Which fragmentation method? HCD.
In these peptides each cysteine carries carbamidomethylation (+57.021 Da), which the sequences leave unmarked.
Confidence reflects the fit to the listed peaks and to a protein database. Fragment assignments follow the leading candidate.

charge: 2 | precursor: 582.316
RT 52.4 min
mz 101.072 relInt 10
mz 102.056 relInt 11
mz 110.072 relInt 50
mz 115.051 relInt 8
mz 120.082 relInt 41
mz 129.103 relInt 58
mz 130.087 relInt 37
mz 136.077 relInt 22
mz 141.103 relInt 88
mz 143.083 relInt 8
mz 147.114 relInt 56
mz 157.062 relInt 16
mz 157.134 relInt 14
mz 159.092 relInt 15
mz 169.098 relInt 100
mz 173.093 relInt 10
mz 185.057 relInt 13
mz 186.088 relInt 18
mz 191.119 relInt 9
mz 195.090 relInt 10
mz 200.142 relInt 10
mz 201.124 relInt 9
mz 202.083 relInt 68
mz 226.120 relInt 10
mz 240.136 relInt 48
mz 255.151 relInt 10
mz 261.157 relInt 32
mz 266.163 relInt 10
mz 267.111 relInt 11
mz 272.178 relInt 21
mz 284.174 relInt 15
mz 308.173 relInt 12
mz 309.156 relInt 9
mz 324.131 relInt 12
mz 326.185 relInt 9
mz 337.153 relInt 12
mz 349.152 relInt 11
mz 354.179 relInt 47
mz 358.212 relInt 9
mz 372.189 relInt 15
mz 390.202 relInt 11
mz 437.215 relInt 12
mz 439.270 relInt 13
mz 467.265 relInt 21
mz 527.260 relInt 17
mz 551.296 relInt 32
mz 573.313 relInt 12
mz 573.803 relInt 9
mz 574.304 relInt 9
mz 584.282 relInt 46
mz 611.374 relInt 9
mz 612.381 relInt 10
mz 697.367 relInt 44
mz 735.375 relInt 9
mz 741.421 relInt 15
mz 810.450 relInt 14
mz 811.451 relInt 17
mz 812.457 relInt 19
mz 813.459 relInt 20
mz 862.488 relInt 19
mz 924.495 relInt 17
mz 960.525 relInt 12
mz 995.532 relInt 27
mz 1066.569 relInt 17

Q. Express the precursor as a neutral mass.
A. By the relation M = (m/z − 1.00728) × 2, M is 1162.617 Da.

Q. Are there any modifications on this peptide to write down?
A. The answer is no.

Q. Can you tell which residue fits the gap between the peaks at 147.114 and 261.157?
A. The distance between the peaks is 114.043, which fits the residue mass of asparagine (N), 114.043.

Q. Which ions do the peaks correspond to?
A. 147.11 = y1 +K | 261.16 = y2 +N | 390.20 = y3 +E | 527.26 = y4 +H | 584.28 = y5 +G | 697.37 = y6 +L | 810.45 = y7 +I | 924.50 = y8 +N | 995.53 = y9 +A | 1066.57 = y10 +A | 169.10 = b2 +PA | 240.14 = b3 +A | 354.18 = b4 +N | 467.27 = b5 +I | 129.10 = y1-H2O | 130.09 = y1-NH3 | 372.19 = y3-H2O | 337.15 = b4-NH3 | 141.10 = a2 | 326.19 = a4 | 439.27 = a5 | 573.31 = p-H2O++ | 573.80 = p-NH3++ | 143.08 = AA internal | 186.09 = AN internal | 195.09 = GH internal | 267.11 = HE internal | 308.17 = LGH internal | 324.13 = GHE internal | 437.22 = LGHE internal | 102.06 = immonium E | 110.07 = immonium H | 574.30 = p-NH3++ iso1

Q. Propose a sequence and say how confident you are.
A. {"PAANILGHENK": 0.99}

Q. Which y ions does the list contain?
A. y1, y2, y3, y4, y5, y6, y7, y8, y9 and y10.